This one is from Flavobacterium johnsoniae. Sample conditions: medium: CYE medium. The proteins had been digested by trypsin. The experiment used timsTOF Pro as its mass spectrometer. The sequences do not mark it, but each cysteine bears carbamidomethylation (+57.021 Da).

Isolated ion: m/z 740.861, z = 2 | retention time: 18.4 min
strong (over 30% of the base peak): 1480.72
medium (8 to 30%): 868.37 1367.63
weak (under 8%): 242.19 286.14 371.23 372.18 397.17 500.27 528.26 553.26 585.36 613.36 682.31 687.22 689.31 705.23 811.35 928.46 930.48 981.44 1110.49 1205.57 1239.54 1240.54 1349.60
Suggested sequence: IKEELGEENYEK (possible, 50%) / IKEEIGEENYEK (possible, 50%)
Fragment annotation (top candidate):
1480.72 parent
1367.63 y11
868.37 y7
1110.49 y9
613.36 b5
500.27 b4
981.44 y8
682.31 y5
553.26 y4
1239.54 y10
1349.60 y11-H2O
371.23 b3
811.35 y6
928.46 b8
1205.57 b10
372.18 int. EEL
397.17 y6-H2O++
585.36 a5
242.19 b2